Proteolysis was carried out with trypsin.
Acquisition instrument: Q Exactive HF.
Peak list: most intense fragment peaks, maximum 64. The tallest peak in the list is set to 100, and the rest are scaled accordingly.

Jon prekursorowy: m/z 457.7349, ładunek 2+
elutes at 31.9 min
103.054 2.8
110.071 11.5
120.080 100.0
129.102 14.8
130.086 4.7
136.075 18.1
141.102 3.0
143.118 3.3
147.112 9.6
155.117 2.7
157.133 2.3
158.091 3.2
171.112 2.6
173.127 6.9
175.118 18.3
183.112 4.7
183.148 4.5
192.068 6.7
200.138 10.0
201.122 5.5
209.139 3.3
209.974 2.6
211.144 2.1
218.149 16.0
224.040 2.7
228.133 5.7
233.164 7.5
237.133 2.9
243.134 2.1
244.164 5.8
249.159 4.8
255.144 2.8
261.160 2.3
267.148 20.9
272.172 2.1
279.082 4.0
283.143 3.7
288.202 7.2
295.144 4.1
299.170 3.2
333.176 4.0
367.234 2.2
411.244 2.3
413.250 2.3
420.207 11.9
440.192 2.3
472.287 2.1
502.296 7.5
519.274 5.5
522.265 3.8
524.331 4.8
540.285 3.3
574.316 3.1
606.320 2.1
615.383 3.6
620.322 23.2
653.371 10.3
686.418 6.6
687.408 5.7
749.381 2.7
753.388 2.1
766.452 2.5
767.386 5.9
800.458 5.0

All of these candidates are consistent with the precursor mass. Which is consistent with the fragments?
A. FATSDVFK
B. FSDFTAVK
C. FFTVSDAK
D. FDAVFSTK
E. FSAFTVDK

Choose C, FFTVSDAK.

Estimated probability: 0.99
Assigned peaks:
ion	m/z
imm(F)	120.080
y6	620.322
a2	267.148
y2	218.149
y1-H2O	129.102
y4	420.207
y2-H2O	200.138
y1	147.112
y7	767.386
y2-NH3	201.122
y5	519.274
y1-NH3	130.086
b2	295.144
y3	333.176
y7-H2O	749.381